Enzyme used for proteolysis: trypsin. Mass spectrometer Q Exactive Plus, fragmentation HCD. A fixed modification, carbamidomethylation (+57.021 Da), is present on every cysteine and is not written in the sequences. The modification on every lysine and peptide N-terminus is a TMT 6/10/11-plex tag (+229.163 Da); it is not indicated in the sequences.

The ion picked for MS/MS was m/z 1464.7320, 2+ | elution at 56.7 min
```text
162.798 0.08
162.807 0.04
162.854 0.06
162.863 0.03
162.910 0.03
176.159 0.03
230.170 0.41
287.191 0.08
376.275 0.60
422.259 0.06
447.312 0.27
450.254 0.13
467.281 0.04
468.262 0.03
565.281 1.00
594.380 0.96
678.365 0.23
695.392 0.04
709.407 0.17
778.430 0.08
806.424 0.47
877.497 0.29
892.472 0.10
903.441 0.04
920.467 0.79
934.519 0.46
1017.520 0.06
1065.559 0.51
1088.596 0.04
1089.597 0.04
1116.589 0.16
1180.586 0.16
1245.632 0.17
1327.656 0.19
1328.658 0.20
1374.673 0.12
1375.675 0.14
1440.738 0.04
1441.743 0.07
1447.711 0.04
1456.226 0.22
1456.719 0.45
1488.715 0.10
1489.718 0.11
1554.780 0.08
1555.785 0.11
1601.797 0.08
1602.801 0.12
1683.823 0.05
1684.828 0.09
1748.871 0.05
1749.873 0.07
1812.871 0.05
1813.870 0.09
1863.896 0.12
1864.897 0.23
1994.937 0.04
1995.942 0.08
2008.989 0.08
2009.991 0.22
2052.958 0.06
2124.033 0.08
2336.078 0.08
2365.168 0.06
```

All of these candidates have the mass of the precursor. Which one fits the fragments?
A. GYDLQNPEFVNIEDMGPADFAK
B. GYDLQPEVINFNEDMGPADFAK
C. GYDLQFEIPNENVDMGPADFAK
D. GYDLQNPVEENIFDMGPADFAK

Pick D, GYDLQNPVEENIFDMGPADFAK. The number of matched b and y ions is 19 for A, 16 for B, 16 for C and 29 for D.

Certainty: 99%
Fragment assignments: 376.275 is y1, 447.312 is y2, 594.380 is y3, 709.407 is y4, 877.497 is y6, 934.519 is y7, 1065.559 is y8, 1180.586 is y9, 1327.656 is y10, 1440.738 is y11, 1554.780 is y12, 1683.823 is y13, 1812.871 is y14, 2008.989 is y16, 287.191 is b1, 450.254 is b2, 565.281 is b3, 678.365 is b4, 806.424 is b5, 920.467 is b6, 1017.520 is b7, 1116.589 is b8, 1245.632 is b9, 1374.673 is b10, 1488.715 is b11, 1601.797 is b12, 1748.871 is b13, 1863.896 is b14, 1994.937 is b15, 903.441 is b6-17, 422.259 is a2, 778.430 is a5, 892.472 is a6, 1088.596 is a8, 1456.226 is parent-17^2, 230.170 is tag ion, 1089.597 is a8 13C, 1328.658 is y10 13C, 1375.675 is b10 13C, 1441.743 is y11 13C, 1456.719 is parent-17^2 13C, 1489.718 is b11 13C, 1555.785 is y12 13C, 1602.801 is b12 13C, 1684.828 is y13 13C, 1749.873 is b13 13C, 1813.870 is y14 13C, 1864.897 is b14 13C, 1995.942 is b15 13C